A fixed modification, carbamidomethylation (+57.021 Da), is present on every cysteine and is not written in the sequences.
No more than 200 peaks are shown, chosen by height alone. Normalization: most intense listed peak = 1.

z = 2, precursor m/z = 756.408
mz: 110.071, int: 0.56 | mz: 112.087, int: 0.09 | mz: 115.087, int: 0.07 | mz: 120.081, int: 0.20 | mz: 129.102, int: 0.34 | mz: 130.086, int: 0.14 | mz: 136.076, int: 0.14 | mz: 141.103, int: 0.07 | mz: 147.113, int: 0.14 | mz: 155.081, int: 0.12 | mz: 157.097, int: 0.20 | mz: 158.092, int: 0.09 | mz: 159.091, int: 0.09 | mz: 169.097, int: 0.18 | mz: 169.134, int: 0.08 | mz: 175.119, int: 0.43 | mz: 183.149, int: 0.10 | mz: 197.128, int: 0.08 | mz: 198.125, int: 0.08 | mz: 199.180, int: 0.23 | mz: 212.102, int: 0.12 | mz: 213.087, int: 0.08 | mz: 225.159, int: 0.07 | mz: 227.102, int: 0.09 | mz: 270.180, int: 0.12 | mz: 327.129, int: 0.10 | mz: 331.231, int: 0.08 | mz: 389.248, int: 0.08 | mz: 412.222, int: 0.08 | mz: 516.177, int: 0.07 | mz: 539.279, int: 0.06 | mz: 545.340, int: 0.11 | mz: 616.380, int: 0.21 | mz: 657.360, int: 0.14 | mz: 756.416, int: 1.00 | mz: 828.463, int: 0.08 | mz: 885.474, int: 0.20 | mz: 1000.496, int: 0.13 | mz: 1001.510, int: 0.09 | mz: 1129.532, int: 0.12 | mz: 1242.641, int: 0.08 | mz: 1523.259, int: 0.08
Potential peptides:
1. GVLIEDGPDAGVTLR [99%]
Elemental formula: C65H110N18O23 | Calculated monoisotopic mass: 1510.7991 Da | Share of listed intensity explained: 34% | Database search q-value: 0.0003 | Source protein: Peroxiredoxin (CHLRE_02g114600v5, A8I2V3) | Residues: 113-127 | Species: Chlamydomonas reinhardtii | Specificity: one end was not made by the enzyme | Order taken from the database: G1-V2, P8-D9, G11-V12, T13-L14
Peaks accounted for: y1 175.12; a2 129.10; y6 616.38; y9 885.47; b2 157.10; y10 1000.50; y11 1129.53; b3 270.18; y5 545.34; immonium R-NH3 112.09; y1-NH3 158.09; y12 1242.64; y8 828.46; y3 389.25

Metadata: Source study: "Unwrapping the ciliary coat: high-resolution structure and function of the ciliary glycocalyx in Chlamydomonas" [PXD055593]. Source organism: Chlamydomonas reinhardtii. Experimental condition: strain: M32; genotype: wild type; material: isolated cilia. Proteolysis was carried out with trypsin. The spectra come from Q Exactive HF, and fragmentation was by HCD.